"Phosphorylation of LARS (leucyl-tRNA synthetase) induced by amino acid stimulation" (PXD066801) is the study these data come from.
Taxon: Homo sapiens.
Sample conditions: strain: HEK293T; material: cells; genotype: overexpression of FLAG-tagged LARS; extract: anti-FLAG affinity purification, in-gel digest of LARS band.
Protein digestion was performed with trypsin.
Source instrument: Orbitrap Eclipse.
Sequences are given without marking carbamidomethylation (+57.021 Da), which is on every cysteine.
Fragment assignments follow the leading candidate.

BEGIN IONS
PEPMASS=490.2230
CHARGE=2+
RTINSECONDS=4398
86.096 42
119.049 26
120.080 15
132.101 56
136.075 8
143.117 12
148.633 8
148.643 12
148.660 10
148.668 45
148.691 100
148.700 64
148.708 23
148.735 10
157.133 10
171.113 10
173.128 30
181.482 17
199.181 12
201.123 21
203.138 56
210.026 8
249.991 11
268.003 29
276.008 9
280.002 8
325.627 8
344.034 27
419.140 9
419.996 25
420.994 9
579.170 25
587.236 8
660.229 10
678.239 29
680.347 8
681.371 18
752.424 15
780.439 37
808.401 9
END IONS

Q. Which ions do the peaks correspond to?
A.
ion	m/z
y2+	203.138
y1+	132.101
imm(L/I)	86.096
b6+	678.239
b5+	579.170
b6-H2O+	660.229
b4+	419.140

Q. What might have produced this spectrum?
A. {"SSDECVVAL": "almost certain"}

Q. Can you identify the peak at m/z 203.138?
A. You are looking at y2+ at m/z 203.138, which corresponds to the last 2 residues (AL), charge 1+.

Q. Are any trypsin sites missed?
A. None were missed.

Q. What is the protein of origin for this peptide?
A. Leucine--tRNA ligase, cytoplasmic (LARS1, Q9P2J5), residues 518 to 526.